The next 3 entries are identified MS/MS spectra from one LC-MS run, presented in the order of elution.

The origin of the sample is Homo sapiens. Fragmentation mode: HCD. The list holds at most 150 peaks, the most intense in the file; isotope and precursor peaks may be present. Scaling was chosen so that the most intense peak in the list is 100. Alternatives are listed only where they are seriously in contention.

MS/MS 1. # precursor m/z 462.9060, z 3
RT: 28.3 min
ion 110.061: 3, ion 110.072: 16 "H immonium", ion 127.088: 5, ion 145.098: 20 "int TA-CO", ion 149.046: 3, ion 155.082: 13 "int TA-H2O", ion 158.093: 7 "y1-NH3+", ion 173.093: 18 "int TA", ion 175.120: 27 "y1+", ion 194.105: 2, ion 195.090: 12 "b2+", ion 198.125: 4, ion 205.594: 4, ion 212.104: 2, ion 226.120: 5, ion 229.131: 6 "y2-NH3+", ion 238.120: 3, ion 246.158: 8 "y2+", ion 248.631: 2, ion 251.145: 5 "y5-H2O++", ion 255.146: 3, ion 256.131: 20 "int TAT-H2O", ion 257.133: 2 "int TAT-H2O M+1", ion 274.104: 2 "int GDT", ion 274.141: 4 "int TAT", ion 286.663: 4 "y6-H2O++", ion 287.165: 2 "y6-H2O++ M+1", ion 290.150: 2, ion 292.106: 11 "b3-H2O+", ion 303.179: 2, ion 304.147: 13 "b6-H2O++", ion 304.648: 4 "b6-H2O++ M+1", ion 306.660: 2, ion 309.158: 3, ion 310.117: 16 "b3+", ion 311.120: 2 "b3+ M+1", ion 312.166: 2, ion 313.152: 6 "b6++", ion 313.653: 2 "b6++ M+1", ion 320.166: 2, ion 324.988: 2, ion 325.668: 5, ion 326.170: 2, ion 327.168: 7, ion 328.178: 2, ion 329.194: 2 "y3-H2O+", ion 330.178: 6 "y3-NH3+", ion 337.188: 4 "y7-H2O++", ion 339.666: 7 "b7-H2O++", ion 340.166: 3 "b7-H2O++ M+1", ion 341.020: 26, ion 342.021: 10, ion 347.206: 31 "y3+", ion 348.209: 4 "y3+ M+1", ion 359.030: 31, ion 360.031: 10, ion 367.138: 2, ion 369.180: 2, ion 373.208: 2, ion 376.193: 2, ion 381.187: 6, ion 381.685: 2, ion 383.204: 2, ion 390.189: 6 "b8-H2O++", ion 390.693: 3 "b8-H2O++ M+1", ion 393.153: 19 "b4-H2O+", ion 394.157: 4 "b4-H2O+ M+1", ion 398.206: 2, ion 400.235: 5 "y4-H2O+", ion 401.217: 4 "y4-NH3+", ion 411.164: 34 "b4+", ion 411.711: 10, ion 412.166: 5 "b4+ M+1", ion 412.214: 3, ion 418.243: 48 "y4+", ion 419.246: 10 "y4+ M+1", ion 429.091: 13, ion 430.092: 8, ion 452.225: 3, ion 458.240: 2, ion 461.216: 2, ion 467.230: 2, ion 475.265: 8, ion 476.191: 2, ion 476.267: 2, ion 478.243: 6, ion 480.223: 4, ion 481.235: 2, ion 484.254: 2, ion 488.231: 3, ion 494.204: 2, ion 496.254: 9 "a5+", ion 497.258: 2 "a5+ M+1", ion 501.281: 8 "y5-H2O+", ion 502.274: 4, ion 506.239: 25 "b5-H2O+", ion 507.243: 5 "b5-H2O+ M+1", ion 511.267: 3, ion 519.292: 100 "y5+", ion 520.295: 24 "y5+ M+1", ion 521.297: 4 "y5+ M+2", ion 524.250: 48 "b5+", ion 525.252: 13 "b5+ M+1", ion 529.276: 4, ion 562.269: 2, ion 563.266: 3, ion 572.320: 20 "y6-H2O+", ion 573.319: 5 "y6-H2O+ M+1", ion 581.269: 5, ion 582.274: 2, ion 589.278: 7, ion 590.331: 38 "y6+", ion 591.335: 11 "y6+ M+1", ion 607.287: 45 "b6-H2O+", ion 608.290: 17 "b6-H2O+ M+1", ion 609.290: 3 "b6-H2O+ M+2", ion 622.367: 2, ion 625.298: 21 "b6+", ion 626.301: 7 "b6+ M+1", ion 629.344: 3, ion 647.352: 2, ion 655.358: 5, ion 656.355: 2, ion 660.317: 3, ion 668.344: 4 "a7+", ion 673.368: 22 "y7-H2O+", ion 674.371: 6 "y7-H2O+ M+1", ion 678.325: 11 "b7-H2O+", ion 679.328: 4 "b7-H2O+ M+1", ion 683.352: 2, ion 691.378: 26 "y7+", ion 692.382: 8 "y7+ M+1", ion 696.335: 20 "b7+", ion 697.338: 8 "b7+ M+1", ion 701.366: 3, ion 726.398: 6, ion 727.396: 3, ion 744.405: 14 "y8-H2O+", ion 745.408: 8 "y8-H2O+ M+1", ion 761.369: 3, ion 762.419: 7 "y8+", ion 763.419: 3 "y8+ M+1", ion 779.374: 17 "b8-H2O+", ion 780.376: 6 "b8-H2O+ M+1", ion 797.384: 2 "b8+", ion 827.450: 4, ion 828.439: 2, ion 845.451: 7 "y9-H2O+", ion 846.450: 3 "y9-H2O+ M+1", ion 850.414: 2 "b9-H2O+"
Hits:
* HGDTLTATATATAR - confident
Bond coverage: 12 of 13 | Observed mass: 1385.696 Da

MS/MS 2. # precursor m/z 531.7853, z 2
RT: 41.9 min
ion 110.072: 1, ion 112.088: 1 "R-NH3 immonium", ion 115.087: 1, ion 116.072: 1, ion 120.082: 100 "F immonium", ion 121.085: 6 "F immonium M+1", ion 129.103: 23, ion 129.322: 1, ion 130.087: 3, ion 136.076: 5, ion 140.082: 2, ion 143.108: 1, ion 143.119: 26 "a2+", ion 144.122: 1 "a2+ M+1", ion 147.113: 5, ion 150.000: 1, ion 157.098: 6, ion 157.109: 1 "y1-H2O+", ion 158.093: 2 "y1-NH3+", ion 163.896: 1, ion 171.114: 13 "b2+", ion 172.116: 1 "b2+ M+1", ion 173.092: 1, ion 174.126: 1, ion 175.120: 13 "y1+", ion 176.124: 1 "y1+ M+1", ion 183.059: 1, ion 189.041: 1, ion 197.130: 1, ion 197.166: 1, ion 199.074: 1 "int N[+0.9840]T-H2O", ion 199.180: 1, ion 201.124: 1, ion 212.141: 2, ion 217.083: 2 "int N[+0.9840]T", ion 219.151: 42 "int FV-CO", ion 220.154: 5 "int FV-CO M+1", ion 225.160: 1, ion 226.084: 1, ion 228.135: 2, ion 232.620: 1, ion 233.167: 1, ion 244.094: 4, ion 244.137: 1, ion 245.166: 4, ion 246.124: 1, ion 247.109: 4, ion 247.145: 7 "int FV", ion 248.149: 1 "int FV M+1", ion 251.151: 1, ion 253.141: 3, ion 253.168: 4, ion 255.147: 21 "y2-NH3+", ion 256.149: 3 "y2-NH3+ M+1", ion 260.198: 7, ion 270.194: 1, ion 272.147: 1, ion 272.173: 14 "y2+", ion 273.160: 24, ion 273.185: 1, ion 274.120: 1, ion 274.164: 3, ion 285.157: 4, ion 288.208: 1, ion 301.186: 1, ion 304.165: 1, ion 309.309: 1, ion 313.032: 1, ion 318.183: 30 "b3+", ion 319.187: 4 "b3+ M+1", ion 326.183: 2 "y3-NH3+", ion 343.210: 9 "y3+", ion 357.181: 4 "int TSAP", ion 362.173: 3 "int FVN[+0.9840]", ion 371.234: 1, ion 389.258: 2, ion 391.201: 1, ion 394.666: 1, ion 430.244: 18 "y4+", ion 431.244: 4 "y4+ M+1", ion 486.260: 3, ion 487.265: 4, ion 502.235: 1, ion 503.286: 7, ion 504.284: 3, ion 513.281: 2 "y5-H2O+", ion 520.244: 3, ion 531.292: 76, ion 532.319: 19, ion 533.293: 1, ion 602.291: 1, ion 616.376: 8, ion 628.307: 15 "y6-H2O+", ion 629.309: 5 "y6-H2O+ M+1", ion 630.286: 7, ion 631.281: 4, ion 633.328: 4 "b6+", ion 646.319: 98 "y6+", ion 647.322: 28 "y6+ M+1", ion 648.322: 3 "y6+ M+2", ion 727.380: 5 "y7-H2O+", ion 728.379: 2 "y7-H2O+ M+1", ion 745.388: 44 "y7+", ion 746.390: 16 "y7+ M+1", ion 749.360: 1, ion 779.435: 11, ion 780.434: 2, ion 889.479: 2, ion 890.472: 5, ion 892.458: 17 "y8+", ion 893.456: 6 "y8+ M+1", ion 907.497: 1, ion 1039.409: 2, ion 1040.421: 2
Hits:
* GLFVN[+0.9840]TSAPR - confident
Bond coverage: 7 of 9 | Observed mass: 1061.556 Da

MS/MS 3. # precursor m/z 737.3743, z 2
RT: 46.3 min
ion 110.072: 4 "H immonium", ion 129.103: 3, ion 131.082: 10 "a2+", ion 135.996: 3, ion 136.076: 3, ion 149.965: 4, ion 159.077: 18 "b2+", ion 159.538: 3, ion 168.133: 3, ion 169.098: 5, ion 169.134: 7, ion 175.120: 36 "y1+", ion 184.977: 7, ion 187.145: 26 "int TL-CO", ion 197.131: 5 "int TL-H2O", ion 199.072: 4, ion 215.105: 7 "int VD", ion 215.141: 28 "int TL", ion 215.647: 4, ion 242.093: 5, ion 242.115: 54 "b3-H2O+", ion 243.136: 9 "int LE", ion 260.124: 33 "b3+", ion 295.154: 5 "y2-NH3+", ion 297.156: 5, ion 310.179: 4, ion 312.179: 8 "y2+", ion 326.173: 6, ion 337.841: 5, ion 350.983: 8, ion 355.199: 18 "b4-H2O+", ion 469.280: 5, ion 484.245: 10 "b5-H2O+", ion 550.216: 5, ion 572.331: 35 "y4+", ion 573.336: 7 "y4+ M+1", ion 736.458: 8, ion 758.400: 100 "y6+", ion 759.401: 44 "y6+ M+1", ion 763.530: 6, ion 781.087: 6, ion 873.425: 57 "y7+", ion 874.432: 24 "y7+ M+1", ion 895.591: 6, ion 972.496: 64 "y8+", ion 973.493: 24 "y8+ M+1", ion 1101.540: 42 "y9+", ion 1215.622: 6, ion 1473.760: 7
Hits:
* SATLEVDGEFLHR - confident
Bond coverage: 9 of 12 | Observed mass: 1472.734 Da